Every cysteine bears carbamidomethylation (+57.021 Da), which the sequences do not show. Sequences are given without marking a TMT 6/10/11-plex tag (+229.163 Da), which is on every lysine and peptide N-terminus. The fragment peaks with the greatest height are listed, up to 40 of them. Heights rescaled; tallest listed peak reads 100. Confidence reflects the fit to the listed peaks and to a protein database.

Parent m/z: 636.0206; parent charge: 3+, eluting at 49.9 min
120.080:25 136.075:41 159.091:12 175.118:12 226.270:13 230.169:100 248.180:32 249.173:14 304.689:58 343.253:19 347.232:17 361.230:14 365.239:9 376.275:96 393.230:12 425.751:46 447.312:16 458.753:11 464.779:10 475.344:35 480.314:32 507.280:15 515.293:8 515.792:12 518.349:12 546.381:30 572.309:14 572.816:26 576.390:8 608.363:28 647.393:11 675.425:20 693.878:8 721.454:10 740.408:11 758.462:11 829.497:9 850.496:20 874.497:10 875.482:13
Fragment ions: y1 +K 376.275, y2 +V 475.344, y3 +A 546.381, y4 +E 675.425, b1 +I 343.253, b2 +H 480.314, b3 2+ +Q 304.689, b4 +I 721.454, b4 2+ 361.230, b5 +E 850.496, b5 2+ 425.751, b6 2+ +Y 507.280, y5-CH4SO 758.462, y6-CH4SO 829.497, y6-H2O 875.482, immonium Y 136.075, whole tag 230.169
First choice: IHQIEYAM(ox)EAVK 99%
Modifications: oxidation on M8; Chemical formula: C80[13C]8H142N18[15N]2O24S; Calculated mass: 1905.0436 Da; Matched intensity: 63%; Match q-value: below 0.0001; Source protein: Proteasome subunit alpha type-1 (PSMA1, P25786); Residues: 19-30; Species: Homo sapiens; Precursor neutral mass: 1905.040 Da; Residues the ladder does not order: A7-M8

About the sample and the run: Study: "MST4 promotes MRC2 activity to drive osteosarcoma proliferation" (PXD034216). The sample is from Homo sapiens. Recorded for this sample: strain: SaOS-2; material: osteosarcoma cells; tmt mix: MST4 overexpression and empty vector control, three replicates each. The digestion used trypsin. Instrument and fragmentation method: Orbitrap Fusion, HCD.